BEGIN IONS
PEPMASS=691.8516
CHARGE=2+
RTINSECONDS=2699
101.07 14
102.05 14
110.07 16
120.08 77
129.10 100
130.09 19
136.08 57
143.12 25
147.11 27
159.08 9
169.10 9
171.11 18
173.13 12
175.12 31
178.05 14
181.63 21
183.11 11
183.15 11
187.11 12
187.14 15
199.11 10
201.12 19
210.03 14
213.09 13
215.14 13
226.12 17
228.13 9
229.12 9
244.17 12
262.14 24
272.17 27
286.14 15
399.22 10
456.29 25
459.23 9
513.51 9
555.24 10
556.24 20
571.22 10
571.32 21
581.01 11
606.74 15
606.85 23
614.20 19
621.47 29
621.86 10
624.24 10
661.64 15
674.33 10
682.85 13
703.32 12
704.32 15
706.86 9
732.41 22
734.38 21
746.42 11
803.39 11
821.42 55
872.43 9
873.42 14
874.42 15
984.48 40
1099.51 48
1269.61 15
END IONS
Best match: LGLDYSYDLAPR, probability 0.99
Modifications: none
Bond coverage: 10 of 11
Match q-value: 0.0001
Species: Mus musculus
Peak identities:
- 175.12: y1
- 272.17: y2
- 456.29: y4
- 571.32: y5
- 734.38: y6
- 821.42: y7
- 984.48: y8
- 1099.51: y9
- 1269.61: y11
- 171.11: b2
- 399.22: b4
- 143.12: a2
- 682.85: parent-H2O²⁺
- 286.14: int GLD
- 136.08: imm. Y

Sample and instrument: Sampled organism(s): Mus musculus. The peptides result from digestion with trypsin. Mass spectrometer Orbitrap Eclipse, fragmentation HCD.